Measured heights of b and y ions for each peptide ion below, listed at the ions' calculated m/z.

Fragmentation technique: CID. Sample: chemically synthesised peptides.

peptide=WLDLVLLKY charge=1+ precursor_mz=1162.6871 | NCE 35
```
(415.198,16) [b3]
(423.260,8) [y3]
(528.282,17) [b4]
(536.344,28) [y4]
(627.350,49) [b5]
(635.413,5) [y5]
(740.434,95) [b6]
(748.497,14) [y6]
(853.518,100) [b7]
(863.524,7) [y7]
(976.608,1) [y8]
(981.613,21) [b8]
```

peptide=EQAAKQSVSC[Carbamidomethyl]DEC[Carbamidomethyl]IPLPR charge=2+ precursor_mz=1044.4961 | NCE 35
```
(329.146,2) [b3]
(385.256,2) [y3]
(400.183,3) [b4]
(465.238,2) [b9^2]
(482.309,60) [y4]
(528.278,2) [b5]
(545.253,1) [b10^2]
(580.265,1) [y9^2]
(595.393,11) [y5]
(623.781,1) [y10^2]
(656.336,10) [b6]
(667.288,1) [b12^2]
(673.316,1) [y11^2]
(743.368,2) [b7]
(747.303,1) [b13^2]
(755.423,18) [y6]
(780.861,1) [y13^2]
(842.437,16) [b8]
(844.908,23) [y14^2]
(852.372,1) [b15^2]
(880.427,12) [y15^2]
(884.466,63) [y7]
(929.469,4) [b9]
(999.493,15) [y8]
(1089.499,2) [b10]
(1159.523,16) [y9]
(1204.526,22) [b11]
(1246.555,100) [y10]
(1333.569,5) [b12]
(1345.624,24) [y11]
(1432.656,65) [y12]
(1493.599,5) [b13]
(1560.714,39) [y13]
(1606.684,28) [b14]
(1688.809,9) [y14]
(1703.736,1) [b15]
(1759.847,2) [y15]
(1816.820,8) [b16]
(1830.884,2) [y16]
(1913.873,1) [b17]
```

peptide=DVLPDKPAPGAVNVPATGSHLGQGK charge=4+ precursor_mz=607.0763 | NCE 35
```
(195.111,1) [y4^2]
(204.134,1) [y2]
(215.103,6) [b2]
(295.491,1) [y9^3]
(319.170,1) [y10^3]
(320.182,2) [y6^2]
(328.187,7) [b3]
(332.193,1) [y3]
(334.684,1) [b6^2]
(351.521,1) [y11^3]
(383.211,1) [b7^2]
(384.544,1) [y12^3]
(389.214,1) [y4]
(392.209,1) [y8^2]
(418.729,1) [b8^2]
(422.558,1) [y13^3]
(425.239,1) [b4]
(442.733,1) [y9^2]
(455.581,1) [y14^3]
(467.256,1) [b9^2]
(479.260,12) [y15^3]
(498.267,1) [y16^3]
(502.298,1) [y5]
(526.778,9) [y11^2]
(531.285,18) [b11^2]
(540.266,1) [b5]
(576.312,3) [y12^2]
(580.819,4) [b12^2]
(586.648,1) [y19^3]
(633.333,10) [y13^2]
(637.841,1) [b13^2]
(639.357,1) [y6]
(667.689,1) [y21^3]
(668.361,1) [b6]
(679.697,1) [b21^3]
(682.868,3) [y14^2]
(687.375,4) [b14^2]
(698.704,1) [b22^3]
(700.039,100) [y22^3]
(718.386,1) [y15^2]
(726.389,1) [y7]
(741.390,1) [b23^3]
(746.897,3) [y16^2]
(760.397,1) [b24^3]
(765.414,1) [b7]
(770.757,1) [y24^3]
(771.420,1) [b16^2]
(783.411,1) [y8]
(795.423,3) [y17^2]
(830.942,1) [y18^2]
(836.451,3) [b8]
(850.454,1) [b18^2]
(879.468,1) [y19^2]
(884.458,1) [y9]
(893.970,1) [b19^2]
(933.504,1) [b9]
(943.516,1) [y20^2]
(955.496,1) [y10]
(962.500,1) [b20^2]
(990.525,1) [b10]
(1047.553,1) [b22^2]
(1049.556,1) [y22^2]
(1052.548,1) [y11]
(1061.563,1) [b11]
(1106.098,1) [y23^2]
(1160.631,1) [b12]
```

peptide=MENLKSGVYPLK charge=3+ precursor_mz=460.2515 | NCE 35
```
(130.602,1) [y2^2]
(147.113,1) [y1]
(179.128,1) [y3^2]
(260.197,2) [y2]
(261.090,14) [b2]
(308.660,2) [b5^2]
(310.194,1) [y5^2]
(338.705,1) [y6^2]
(357.250,6) [y3]
(375.133,6) [b3]
(380.687,1) [b7^2]
(382.221,4) [y7^2]
(430.221,3) [b8^2]
(446.269,10) [y8^2]
(488.217,5) [b4]
(502.811,6) [y9^2]
(511.752,1) [b9^2]
(520.313,12) [y4]
(559.832,100) [y10^2]
(560.279,100) [b10^2]
(616.312,7) [b5]
(616.821,7) [b11^2]
(619.381,2) [y5]
(624.353,89) [y11^2]
(676.403,3) [y6]
(703.344,1) [b6]
(760.366,1) [b7]
(763.435,7) [y7]
(859.434,1) [b8]
(891.530,1) [y8]
(1004.614,1) [y9]
(1022.498,1) [b9]
```

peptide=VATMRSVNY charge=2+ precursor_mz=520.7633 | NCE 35
```
(171.113,18) [b2]
(182.081,28) [y1]
(272.160,10) [b3]
(280.155,3) [b5^2]
(296.124,59) [y2]
(323.671,1) [b6^2]
(373.205,2) [b7^2]
(385.187,7) [y6^2]
(395.193,15) [y3]
(403.201,5) [b4]
(430.226,84) [b8^2]
(435.711,68) [y7^2]
(471.229,6) [y8^2]
(482.225,11) [y4]
(559.302,23) [b5]
(638.326,22) [y5]
(646.334,51) [b6]
(745.403,100) [b7]
(769.366,21) [y6]
(859.445,50) [b8]
(870.414,94) [y7]
(941.451,8) [y8]
```

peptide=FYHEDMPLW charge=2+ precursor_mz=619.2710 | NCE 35
```
(205.097,22) [y1]
(311.139,1) [b2]
(318.181,4) [y2]
(412.158,1) [b6^2]
(415.234,37) [y3]
(448.198,1) [b3]
(460.684,6) [b7^2]
(517.226,16) [b8^2]
(546.274,4) [y4]
(577.241,2) [b4]
(661.301,1) [y5]
(692.267,3) [b5]
(790.344,1) [y6]
(823.308,47) [b6]
(920.361,5) [b7]
(927.403,1) [y7]
(1033.445,100) [b8]
(1090.466,1) [y8]
```

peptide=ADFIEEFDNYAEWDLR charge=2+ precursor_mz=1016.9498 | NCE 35
```
(288.203,14) [y2]
(334.140,7) [b3]
(403.230,33) [y3]
(447.224,8) [b4]
(576.266,14) [b5]
(589.309,78) [y4]
(591.265,4) [y9^2]
(664.799,1) [y10^2]
(705.309,22) [b6]
(718.352,83) [y5]
(729.320,1) [y11^2]
(789.389,100) [y6]
(793.842,4) [y12^2]
(850.384,12) [y13^2]
(852.377,29) [b7]
(923.918,12) [y14^2]
(952.452,39) [y7]
(967.404,24) [b8]
(981.431,3) [y15^2]
(1066.495,44) [y8]
(1081.447,14) [b9]
(1181.522,73) [y9]
(1244.511,47) [b10]
(1315.548,31) [b11]
(1328.591,73) [y10]
(1444.590,41) [b12]
(1457.633,42) [y11]
(1586.676,31) [y12]
(1630.670,24) [b13]
(1699.760,2) [y13]
(1745.697,10) [b14]
(1858.781,6) [b15]
```

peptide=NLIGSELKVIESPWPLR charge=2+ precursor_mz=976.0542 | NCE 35
```
(288.203,1) [y2]
(341.218,7) [b3]
(385.256,7) [y3]
(398.240,7) [b4]
(428.250,2) [b8^2]
(485.272,1) [b5]
(499.277,4) [y8^2]
(534.327,1) [b10^2]
(571.335,4) [y4]
(612.859,1) [y10^2]
(614.314,8) [b6]
(642.364,1) [b12^2]
(668.388,23) [y5]
(669.401,12) [y11^2]
(727.398,12) [b7]
(733.922,2) [y12^2]
(755.420,100) [y6]
(777.438,6) [y13^2]
(805.949,23) [y14^2]
(832.456,6) [b15^2]
(855.493,7) [b8]
(862.491,56) [y15^2]
(884.462,62) [y7]
(919.033,8) [y16^2]
(954.562,40) [b9]
(997.547,79) [y8]
(1067.646,22) [b10]
(1096.615,80) [y9]
(1196.688,43) [b11]
(1224.710,46) [y10]
(1283.721,11) [b12]
(1337.794,31) [y11]
(1380.773,1) [b13]
(1466.837,10) [y12]
(1553.869,5) [y13]
(1566.853,6) [b14]
(1610.890,28) [y14]
(1663.905,1) [b15]
(1723.974,4) [y15]
(1776.990,3) [b16]
```

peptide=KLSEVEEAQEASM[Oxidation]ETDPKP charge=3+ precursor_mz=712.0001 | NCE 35
```
(242.186,1) [b2]
(244.166,5) [y2]
(279.150,1) [y5^2]
(279.168,1) [b5^2]
(329.218,3) [b3]
(341.218,29) [y3]
(408.211,2) [b7^2]
(417.189,2) [y7^2]
(456.245,18) [y4]
(458.261,4) [b4]
(496.224,3) [y9^2]
(507.759,4) [b9^2]
(557.293,27) [y5]
(557.329,27) [b5]
(572.280,13) [b10^2]
(607.799,12) [b11^2]
(624.774,7) [y11^2]
(651.315,8) [b12^2]
(660.293,13) [y12^2]
(686.336,17) [y6]
(686.372,17) [b6]
(724.814,7) [y13^2]
(724.832,7) [b13^2]
(789.335,19) [y14^2]
(789.354,19) [b14^2]
(815.415,8) [b7]
(833.371,7) [y7]
(838.870,3) [y15^2]
(839.877,44) [b15^2]
(886.452,11) [b8]
(897.391,99) [b16^2]
(903.391,5) [y16^2]
(920.403,11) [y8]
(945.917,9) [b17^2]
(946.907,8) [y17^2]
(991.440,7) [y9]
(1003.449,5) [y18^2]
(1009.965,100) [b18^2]
(1014.510,6) [b9]
(1120.483,3) [y10]
(1143.553,5) [b10]
(1214.590,4) [b11]
(1248.541,1) [y11]
(1301.622,1) [b12]
(1319.578,1) [y12]
(1448.621,1) [y13]
(1448.657,1) [b13]
(1678.748,1) [b15]
(1793.775,1) [b16]
```

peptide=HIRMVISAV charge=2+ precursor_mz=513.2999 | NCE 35
```
(189.123,4) [y2]
(251.150,5) [b2]
(269.650,1) [b4^2]
(276.155,4) [y3]
(319.184,5) [b5^2]
(375.726,18) [b6^2]
(388.228,1) [y7^2]
(389.239,6) [y4]
(407.251,2) [b3]
(419.242,32) [b7^2]
(444.770,1) [y8^2]
(454.760,100) [b8^2]
(488.308,1) [y5]
(538.292,1) [b4]
(619.348,1) [y6]
(637.360,11) [b5]
(750.444,21) [b6]
(775.449,13) [y7]
(837.476,7) [b7]
(888.534,5) [y8]
(908.513,8) [b8]
```

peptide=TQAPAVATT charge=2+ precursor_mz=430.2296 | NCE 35
```
(221.113,5) [y2]
(230.114,5) [b2]
(292.150,25) [y3]
(301.151,3) [b3]
(391.219,4) [y4]
(462.256,1) [y5]
(469.241,3) [b5]
(559.309,4) [y6]
(568.309,100) [b6]
(630.346,3) [y7]
(639.346,18) [b7]
(740.394,18) [b8]
(758.404,1) [y8]
```

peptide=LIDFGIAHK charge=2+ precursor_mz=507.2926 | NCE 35
```
(147.113,1) [y1]
(227.175,15) [b2]
(263.161,1) [y5^2]
(284.172,2) [y2]
(336.695,3) [y6^2]
(342.202,14) [b3]
(355.209,6) [y3]
(394.208,15) [y7^2]
(434.240,1) [b8^2]
(450.751,13) [y8^2]
(468.293,3) [y4]
(489.271,6) [b4]
(525.314,14) [y5]
(546.292,3) [b5]
(659.376,3) [b6]
(672.383,23) [y6]
(730.413,2) [b7]
(787.410,100) [y7]
(867.472,8) [b8]
(900.494,3) [y8]
```